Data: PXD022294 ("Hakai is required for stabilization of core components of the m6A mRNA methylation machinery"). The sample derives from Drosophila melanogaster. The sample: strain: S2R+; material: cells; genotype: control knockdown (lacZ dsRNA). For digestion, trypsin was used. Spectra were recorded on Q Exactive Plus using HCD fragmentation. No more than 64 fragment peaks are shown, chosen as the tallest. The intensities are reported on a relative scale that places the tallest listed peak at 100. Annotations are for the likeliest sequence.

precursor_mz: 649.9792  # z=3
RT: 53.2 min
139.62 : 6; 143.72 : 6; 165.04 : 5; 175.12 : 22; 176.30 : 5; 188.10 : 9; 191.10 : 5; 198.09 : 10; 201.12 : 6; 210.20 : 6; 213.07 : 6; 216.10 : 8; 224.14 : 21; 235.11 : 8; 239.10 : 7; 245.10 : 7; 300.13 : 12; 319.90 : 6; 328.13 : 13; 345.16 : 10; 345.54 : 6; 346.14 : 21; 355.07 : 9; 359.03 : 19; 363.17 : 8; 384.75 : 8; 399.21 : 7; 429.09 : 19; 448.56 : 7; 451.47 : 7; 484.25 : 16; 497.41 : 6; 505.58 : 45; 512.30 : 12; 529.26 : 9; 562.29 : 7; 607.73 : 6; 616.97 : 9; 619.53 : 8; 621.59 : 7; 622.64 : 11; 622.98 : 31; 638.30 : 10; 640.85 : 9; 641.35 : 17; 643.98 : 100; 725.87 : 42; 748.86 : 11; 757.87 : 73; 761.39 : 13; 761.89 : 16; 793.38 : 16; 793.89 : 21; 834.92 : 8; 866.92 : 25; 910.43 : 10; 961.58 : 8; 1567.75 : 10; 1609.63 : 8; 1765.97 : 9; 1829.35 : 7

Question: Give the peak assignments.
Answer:
| m/z | ion |
|---|---|
| 175.12 | y1+ |
| 188.10 | a2+ |
| 191.10 | y3-H2O++ |
| 198.09 | b2-H2O+ |
| 201.12 | internal-LS |
| 216.10 | b2+ |
| 235.11 | internal-SF |
| 245.10 | internal-PM(ox) |
| 345.16 | b3-H2O+ |
| 346.14 | b3-NH3+ |
| 363.17 | b3+ |
| 384.75 | y6++ |
| 399.21 | y3+ |
| 512.30 | y4+ |
| 529.26 | y13+++ |
| 643.98 | precursor-H2O+++ |
| 725.87 | y12-CH4SO++ |
| 748.86 | y12-H2O++ |
| 757.87 | y12++ |
| 761.39 | y13-CH4SO++ |
| 761.89 | y13-CH4SO++ M+1 |
| 793.38 | y13++ |
| 793.89 | y13++ M+1 |
| 834.92 | y14-CH4SO++ |
| 866.92 | y14++ |
| 910.43 | y15++ |
| 1567.75 | y13-H2O+ |

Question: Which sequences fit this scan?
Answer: QSFAPM(ox)EEEDKKLSHR (99%)